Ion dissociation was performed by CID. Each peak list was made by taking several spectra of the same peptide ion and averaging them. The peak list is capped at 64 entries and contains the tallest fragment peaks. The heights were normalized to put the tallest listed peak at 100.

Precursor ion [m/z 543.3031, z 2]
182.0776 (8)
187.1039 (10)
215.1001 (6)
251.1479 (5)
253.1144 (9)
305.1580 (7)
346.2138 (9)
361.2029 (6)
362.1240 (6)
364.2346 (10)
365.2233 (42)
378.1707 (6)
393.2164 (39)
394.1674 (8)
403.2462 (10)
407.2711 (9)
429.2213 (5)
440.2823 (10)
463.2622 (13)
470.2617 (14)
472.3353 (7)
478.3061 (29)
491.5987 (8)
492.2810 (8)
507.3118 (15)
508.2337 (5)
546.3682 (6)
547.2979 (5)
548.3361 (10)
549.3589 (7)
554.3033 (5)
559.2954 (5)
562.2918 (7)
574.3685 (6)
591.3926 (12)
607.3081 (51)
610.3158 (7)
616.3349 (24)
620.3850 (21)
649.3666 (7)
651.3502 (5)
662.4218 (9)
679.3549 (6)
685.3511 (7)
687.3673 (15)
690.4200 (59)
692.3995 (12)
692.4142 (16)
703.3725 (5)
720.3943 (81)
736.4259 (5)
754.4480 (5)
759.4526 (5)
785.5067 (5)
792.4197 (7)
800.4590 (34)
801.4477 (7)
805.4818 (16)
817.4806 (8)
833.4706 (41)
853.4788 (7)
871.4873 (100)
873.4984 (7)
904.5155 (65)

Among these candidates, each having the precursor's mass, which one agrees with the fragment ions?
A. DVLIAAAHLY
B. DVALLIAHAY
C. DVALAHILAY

C, peptide DVALAHILAY. Matching b and y ions: 4 for A, 8 for B and 12 for C.

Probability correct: 0.99
Annotated peaks:
m/z 182.08: y1 +Y
m/z 253.11: y2 +A
m/z 616.33: y5 +HIL
m/z 687.37: y6 +A
m/z 800.46: y7 +L
m/z 871.49: y8 +A
m/z 215.10: b2 +DV
m/z 470.26: b5 +ALA
m/z 607.31: b6 +H
m/z 720.39: b7 +I
m/z 833.47: b8 +L
m/z 904.52: b9 +A
m/z 187.10: a2
m/z 692.40: a7
m/z 805.48: a8
m/z 251.15: HI internal
m/z 364.23: HIL internal
m/z 393.22: ALAH internal